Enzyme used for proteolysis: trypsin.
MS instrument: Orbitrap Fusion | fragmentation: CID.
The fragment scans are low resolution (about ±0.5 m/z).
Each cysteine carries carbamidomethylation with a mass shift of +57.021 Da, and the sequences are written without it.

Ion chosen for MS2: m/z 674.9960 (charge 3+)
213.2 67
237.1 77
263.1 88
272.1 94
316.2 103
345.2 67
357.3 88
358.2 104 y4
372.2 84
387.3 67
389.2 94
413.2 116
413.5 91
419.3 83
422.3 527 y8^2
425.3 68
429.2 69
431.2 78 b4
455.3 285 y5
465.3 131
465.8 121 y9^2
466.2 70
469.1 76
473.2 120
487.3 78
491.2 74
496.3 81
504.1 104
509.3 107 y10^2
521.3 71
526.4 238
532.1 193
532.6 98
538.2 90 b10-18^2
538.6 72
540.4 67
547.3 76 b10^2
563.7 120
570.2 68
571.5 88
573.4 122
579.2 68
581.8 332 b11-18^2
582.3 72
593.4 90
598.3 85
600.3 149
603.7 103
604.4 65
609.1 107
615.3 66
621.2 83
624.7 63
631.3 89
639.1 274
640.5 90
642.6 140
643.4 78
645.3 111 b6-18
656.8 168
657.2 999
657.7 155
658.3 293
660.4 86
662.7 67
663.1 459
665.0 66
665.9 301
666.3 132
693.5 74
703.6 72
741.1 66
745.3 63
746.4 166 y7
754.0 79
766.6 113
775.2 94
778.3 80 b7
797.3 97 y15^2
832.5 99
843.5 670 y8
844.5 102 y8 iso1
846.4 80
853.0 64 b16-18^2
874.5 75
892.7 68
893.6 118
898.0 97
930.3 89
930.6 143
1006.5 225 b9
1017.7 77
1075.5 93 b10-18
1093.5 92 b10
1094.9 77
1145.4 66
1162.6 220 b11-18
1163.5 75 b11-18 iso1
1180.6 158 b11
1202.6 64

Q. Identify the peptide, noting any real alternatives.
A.
  IGIFTMDDISSPYQPGGPK [0.99]

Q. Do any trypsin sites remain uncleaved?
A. There are none.

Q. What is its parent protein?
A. Uncharacterized protein (AB1Y20_013387, A0AB34IGJ4), residues 72 to 90.